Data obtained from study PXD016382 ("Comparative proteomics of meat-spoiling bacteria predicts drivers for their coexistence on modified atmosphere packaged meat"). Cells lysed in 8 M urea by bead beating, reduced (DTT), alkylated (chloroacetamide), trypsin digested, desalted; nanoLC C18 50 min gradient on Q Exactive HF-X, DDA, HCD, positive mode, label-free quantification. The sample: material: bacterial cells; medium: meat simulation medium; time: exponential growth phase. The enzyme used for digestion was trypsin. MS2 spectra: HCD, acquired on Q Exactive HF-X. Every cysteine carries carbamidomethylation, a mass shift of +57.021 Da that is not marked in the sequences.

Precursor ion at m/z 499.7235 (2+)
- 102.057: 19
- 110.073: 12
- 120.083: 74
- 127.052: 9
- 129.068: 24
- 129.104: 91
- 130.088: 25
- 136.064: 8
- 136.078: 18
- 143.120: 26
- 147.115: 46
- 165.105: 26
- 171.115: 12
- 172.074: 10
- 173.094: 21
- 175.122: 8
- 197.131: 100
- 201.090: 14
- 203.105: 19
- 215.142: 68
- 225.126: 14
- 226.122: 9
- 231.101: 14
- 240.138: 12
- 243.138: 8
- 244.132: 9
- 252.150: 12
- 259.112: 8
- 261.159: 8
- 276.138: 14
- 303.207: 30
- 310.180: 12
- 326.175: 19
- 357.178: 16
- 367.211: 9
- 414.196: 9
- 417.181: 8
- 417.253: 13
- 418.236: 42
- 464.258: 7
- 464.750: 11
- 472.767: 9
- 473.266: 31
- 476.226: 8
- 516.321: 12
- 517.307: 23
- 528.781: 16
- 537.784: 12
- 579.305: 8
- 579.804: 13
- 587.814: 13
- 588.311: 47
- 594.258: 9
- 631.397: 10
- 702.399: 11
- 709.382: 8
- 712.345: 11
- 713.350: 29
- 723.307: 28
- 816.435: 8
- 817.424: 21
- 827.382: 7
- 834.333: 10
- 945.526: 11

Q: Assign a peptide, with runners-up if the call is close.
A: FQESDMNK - highly likely, 90%

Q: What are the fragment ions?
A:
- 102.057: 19 imm E
- 110.073: 12 ?
- 120.083: 74 imm F
- 127.052: 9 ?
- 129.068: 24 ?
- 129.104: 91 y1-H2O+
- 130.088: 25 y1-NH3+
- 136.064: 8 ?
- 136.078: 18 ?
- 143.120: 26 ?
- 147.115: 46 y1+
- 165.105: 26 ?
- 171.115: 12 ?
- 172.074: 10 ?
- 173.094: 21 ?
- 175.122: 8 ?
- 197.131: 100 ?
- 201.090: 14 ?
- 203.105: 19 ?
- 215.142: 68 ?
- 225.126: 14 ?
- 226.122: 9 ?
- 231.101: 14 ?
- 240.138: 12 ?
- 243.138: 8 ?
- 244.132: 9 y2-NH3+
- 252.150: 12 ?
- 259.112: 8 b2-NH3+
- 261.159: 8 y2+
- 276.138: 14 b2+
- 303.207: 30 ?
- 310.180: 12 ?
- 326.175: 19 ?
- 357.178: 16 ?
- 367.211: 9 ?
- 414.196: 9 ?
- 417.181: 8 y7-H2O++
- 417.253: 13 ?
- 418.236: 42 ?
- 464.258: 7 ?
- 464.750: 11 ?
- 472.767: 9 ?
- 473.266: 31 ?
- 476.226: 8 ?
- 516.321: 12 ?
- 517.307: 23 ?
- 528.781: 16 ?
- 537.784: 12 ?
- 579.305: 8 ?
- 579.804: 13 ?
- 587.814: 13 ?
- 588.311: 47 ?
- 594.258: 9 y5+
- 631.397: 10 ?
- 702.399: 11 ?
- 709.382: 8 ?
- 712.345: 11 ?
- 713.350: 29 ?
- 723.307: 28 y6+
- 816.435: 8 ?
- 817.424: 21 ?
- 827.382: 7 ?
- 834.333: 10 ?
- 945.526: 11 ?

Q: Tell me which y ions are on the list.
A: y1, y2, y5 and y6.